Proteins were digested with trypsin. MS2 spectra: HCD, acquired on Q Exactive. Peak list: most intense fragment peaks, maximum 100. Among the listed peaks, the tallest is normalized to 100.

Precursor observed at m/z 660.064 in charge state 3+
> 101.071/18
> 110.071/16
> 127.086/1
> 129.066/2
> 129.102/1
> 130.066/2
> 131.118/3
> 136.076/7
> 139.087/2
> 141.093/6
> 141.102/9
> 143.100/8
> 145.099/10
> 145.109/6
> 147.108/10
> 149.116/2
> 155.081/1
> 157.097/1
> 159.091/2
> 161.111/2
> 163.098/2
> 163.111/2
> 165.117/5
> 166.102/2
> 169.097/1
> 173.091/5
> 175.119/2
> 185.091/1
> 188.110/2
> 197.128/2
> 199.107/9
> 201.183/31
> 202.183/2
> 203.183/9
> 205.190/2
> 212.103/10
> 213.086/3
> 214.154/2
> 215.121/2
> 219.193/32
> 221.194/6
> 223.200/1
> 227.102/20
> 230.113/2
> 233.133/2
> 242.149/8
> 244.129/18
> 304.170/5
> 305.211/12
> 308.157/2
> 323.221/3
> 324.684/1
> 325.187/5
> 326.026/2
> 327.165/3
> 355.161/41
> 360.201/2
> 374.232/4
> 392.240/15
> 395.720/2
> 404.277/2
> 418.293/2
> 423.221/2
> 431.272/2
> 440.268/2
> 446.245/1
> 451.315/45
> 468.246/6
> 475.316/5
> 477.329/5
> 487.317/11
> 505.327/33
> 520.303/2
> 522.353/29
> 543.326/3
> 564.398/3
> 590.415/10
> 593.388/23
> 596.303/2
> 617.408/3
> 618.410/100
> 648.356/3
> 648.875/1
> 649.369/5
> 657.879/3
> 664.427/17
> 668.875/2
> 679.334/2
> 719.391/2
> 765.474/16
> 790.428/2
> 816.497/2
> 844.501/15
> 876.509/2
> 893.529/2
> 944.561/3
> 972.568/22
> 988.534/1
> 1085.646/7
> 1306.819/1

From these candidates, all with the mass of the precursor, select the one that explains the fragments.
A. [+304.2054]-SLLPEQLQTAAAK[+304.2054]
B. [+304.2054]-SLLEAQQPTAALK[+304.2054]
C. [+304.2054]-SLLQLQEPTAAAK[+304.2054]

The answer is A. Counting the matched b and y ions gives 12 for A, 5 for B and 8 for C.

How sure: 99%
Peaks accounted for: 451.315: y1, 522.353: y2, 593.388: y3, 664.427: y4, 765.474: y5, 893.529: y6, 392.240: b1, 505.327: b2, 618.410: b3, 844.501: b5, 972.568: b6, 1085.646: b7, 374.232: y5-H2O++, 876.509: y6-NH3, 487.317: b2-H2O, 477.329: a2, 590.415: a3, 944.561: a6, 155.081: int TA-H2O, 173.091: int TA, 199.107: int PE-CO, 212.103: int QT-H2O, 214.154: int QL-CO, 227.102: int PE, 230.113: int QT, 242.149: int QL, 244.129: int TAA, 355.161: int PEQ, 468.246: int LPEQ, 596.303: int PEQLQ, 101.071: imm(Q), 305.211: cleaved tag